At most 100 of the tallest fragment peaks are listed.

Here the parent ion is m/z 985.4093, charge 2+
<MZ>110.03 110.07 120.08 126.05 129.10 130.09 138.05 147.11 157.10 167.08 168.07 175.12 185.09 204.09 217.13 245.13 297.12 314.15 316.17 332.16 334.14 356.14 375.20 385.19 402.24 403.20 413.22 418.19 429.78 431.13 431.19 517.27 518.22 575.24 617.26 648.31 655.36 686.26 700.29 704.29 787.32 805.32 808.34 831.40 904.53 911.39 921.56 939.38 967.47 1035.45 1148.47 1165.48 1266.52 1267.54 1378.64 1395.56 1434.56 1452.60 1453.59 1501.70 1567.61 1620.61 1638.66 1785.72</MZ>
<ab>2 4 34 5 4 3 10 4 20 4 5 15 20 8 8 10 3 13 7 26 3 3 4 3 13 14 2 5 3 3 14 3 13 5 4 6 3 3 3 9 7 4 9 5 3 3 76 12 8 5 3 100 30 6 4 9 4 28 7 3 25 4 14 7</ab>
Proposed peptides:
1) SPFADGETPEMC[Carbamidomethyl]MDNIR 99%
Modifications: carbamidomethylation on C12; Chemical formula: C80H124N22O30S3; Calculated mass: 1968.8016 Da; Error: +1.2 ppm; Explained intensity: 71%; Protein's organism: Mus musculus; Order not shown by the fragments: S1-P2, P9-E10, N15-I16
Peak assignments: {"imm(F)": 120.08, "a2": 157.10, "b2-H2O": 167.08, "y1": 175.12, "b2": 185.09, "internal PF-CO": 217.13, "internal PF": 245.13, "b3-H2O": 314.15, "internal PFA": 316.17, "b3": 332.16, "internal FAD": 334.14, "a4": 375.20, "b4-H2O": 385.19, "y3": 402.24, "b4": 403.20, "internal PFAD": 431.19, "y4": 517.27, "b5": 518.22, "b6": 575.24, "internal PFADGE": 617.26, "y5": 648.31, "b7": 704.29, "b8-H2O": 787.32, "b8": 805.32, "y6": 808.34, "y7": 939.38, "y9": 1165.48, "y10": 1266.52, "y11": 1395.56, "y12-H2O": 1434.56, "y12": 1452.60, "y13": 1567.61, "y14": 1638.66, "y15": 1785.72}

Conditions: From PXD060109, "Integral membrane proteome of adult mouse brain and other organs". Biological source: Mus musculus. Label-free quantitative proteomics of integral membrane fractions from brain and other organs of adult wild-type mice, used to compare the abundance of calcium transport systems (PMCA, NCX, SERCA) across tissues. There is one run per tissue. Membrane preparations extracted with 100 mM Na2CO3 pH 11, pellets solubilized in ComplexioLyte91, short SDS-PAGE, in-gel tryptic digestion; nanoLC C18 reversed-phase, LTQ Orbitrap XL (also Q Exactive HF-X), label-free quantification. The sample: genotype: wild type; material: spleen; extract: integral membrane fraction (carbonate-extracted); time: adult. Proteins were digested with trypsin.